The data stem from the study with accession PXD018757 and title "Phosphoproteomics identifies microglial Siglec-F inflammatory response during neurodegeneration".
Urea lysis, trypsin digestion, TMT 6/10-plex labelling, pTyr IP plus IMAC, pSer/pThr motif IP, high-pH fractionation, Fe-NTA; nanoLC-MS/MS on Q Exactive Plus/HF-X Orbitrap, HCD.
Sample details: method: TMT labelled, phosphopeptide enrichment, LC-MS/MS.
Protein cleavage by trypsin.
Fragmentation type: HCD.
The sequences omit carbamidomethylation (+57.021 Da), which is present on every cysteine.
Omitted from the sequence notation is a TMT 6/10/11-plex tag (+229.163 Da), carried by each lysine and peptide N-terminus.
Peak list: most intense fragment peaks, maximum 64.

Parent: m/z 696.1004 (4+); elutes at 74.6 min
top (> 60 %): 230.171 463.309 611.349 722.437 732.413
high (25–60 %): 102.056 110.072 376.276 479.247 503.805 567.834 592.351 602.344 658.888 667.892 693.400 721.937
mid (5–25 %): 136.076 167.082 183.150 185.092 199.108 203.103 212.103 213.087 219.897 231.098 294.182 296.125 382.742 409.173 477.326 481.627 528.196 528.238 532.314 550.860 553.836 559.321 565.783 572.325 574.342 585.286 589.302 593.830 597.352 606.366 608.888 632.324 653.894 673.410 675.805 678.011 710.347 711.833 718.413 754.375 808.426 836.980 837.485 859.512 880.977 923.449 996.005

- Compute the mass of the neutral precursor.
  Result 2780.372 Da; calc: (m/z − 1.00728) × 4.

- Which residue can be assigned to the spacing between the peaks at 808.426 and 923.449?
  The spacing of 115.023 matches aspartate (D), whose residue mass is 115.027.

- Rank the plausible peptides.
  {"RQLHIEGASLELS[Phospho]DDDTESK": 0.98}

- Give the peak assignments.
  102.056,Imm-E
110.072,Imm-H
203.103,int(TE-CO)
213.087,int(TE-H2O)
230.171,tag ion
231.098,int(TE)
376.276,y1
382.742,b4++
463.309,y2
503.805,b6++
532.314,b7++
559.321,b8-NH3++
567.834,b8++
574.342,y3-H2O
592.351,y3
602.344,b9-H2O++
611.349,b9++
658.888,b10-H2O++
667.892,b10++
693.400,y4
732.413,b11++
808.426,y5
880.977,b14-H3PO4++
923.449,y6
996.005,b16-H3PO4++

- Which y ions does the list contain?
  y1, y2, y3, y4, y5 and y6.

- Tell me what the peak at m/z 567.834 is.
  For m/z 567.834, the assignment is b8++: the first 8 residues (RQLHIEGA), charge 2+.

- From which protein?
  Myosin-10 (Myh10, Q61879), residues 1944 to 1963.